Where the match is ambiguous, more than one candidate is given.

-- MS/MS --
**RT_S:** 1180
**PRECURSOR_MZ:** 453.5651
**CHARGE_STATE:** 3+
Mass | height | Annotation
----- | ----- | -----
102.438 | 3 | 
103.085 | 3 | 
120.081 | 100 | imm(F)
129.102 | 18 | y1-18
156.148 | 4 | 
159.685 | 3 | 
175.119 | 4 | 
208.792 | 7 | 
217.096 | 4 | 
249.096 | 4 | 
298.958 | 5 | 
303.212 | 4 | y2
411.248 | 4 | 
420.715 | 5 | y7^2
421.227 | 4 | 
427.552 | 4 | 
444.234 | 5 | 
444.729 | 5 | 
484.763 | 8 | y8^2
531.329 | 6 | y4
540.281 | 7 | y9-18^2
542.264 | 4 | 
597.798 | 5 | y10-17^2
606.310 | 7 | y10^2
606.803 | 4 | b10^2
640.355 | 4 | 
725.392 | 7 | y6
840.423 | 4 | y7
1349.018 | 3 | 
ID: FNEKDGHVERK (confidence 99%)
Mods: none | Elemental formula: C58H91N19O19 | Precursor mass error: -0.3 ppm | Explained intensity: 71% | Bonds covered: 7 of 10 | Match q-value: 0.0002 | From protein: ADP-ribose pyrophosphatase, mitochondrial (NUDT9, Q9BW91) | Protein positions: 124-134 | Species: Homo sapiens | Precursor neutral mass: 1357.673 Da

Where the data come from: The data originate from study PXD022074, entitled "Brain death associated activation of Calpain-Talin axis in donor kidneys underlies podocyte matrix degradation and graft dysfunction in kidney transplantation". The sample was taken from Homo sapiens. Conditions of this sample: run type: fraction series; material: kidney cortex biopsy, pooled; fraction: gel slice 16. Proteins were proteolysed with trypsin. The spectra were recorded on Q Exactive HF.